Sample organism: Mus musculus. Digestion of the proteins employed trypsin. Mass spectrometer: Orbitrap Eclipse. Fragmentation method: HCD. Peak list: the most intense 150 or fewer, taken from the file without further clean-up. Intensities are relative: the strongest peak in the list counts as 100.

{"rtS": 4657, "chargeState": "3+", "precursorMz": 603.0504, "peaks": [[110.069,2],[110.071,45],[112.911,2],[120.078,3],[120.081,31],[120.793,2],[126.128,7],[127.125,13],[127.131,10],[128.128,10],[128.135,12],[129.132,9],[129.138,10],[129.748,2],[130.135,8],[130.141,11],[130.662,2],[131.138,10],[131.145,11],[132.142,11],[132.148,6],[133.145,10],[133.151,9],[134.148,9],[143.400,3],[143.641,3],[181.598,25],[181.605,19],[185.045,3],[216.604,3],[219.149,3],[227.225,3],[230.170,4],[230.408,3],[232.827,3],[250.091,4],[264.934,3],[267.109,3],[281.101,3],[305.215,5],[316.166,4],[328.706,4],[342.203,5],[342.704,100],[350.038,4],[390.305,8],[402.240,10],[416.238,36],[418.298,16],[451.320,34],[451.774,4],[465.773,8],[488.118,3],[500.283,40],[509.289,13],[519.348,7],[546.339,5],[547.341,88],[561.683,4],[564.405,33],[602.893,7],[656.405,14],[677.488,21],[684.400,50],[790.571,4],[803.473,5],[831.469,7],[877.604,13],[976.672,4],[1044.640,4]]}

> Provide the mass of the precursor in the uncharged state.
First m/z − 1.00728, then × 3: 1806.129 Da.

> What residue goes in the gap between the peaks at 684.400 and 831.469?
The two peaks differ by 147.069; this matches phenylalanine (F), residue mass 147.068.

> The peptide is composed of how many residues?
It contains 10 residues.

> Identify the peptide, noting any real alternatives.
{"[TMTpro]-LEHFVSILLK[TMTpro]": "99%"}

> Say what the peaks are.
y1 +K[TMTpro] 451.320 | y2 +L 564.405 | y3 +L 677.488 | y4 +I 790.571 | y5 +S 877.604 | y6 +V 976.672 | b1 +[TMTpro]-L 418.298 | b2 +E 547.341 | b3 +H 684.400 | b3++ 342.704 | b4 +F 831.469 | b4++ 416.238 | b5++ +V 465.773 | b6++ +S 509.289 | b6-H2O++ 500.283 | a1 390.305 | a2 519.348 | a3 656.405 | a4 803.473 | internal EH 267.109 | H immonium 110.071 | F immonium 120.081 | cleaved tag 305.215 | reporter ion 126.128 | reporter ion 127.125 | reporter ion 127.131 | reporter ion 128.128 | reporter ion 128.135 | reporter ion 129.132 | reporter ion 129.138 | reporter ion 130.135 | reporter ion 130.141 | reporter ion 131.138 | reporter ion 131.145 | reporter ion 132.142 | reporter ion 132.148 | reporter ion 133.145 | reporter ion 133.151 | reporter ion 134.148

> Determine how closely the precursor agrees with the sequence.
That is an error of +1.6 ppm, since the calculated m/z is 603.0494.

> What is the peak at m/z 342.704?
The signal at m/z 342.704 is annotated b3++: the first 3 residues (LEH), charge 2+.